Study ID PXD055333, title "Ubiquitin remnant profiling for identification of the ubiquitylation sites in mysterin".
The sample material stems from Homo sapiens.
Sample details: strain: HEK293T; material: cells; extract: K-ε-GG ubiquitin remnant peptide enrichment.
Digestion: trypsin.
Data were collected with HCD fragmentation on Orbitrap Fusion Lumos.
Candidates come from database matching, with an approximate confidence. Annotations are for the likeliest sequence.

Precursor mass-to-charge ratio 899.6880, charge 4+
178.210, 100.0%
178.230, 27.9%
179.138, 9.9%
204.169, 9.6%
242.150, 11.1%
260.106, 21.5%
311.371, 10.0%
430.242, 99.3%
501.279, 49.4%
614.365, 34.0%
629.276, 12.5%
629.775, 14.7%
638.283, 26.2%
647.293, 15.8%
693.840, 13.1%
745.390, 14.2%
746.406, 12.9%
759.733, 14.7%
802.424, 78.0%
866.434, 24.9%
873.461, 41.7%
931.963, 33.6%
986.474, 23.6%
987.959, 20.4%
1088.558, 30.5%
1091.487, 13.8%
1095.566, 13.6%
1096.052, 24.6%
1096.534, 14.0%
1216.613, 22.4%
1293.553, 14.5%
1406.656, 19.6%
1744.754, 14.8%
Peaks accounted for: {"y4": 430.242, "y5": 501.279, "y6": 614.365, "y8": 802.424, "y9": 873.461, "y11": 1088.558, "y13": 1216.613, "b2": 260.106, "b9": 1091.487, "b11 2+": 647.293, "b12": 1406.656, "y19-H2O 2+": 986.474, "b11-H2O 2+": 638.283, "internal-LQ": 242.150}
Candidates, best first:
  MQTDKPFDQTTISLQMGTNK[+114.0429]GASQAGMLAPGTR, 90%
PTMs: a diglycine remnant of ubiquitin on K20
Formula: C149H247N45O52S3
Calculated monoisotopic mass: 3594.7229 Da
Error: +0.0 ppm
Matched intensity: 55%
Bonds covered: 11 of 32
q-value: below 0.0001
Protein match: Calponin-3 (CNN3, Q15417)
Measured neutral mass: 3594.723 Da
Residues the ladder does not order: M1-Q2, T3-Q9, S13-K20, G21-A22, S23-Q24, G26-M27, P30-R33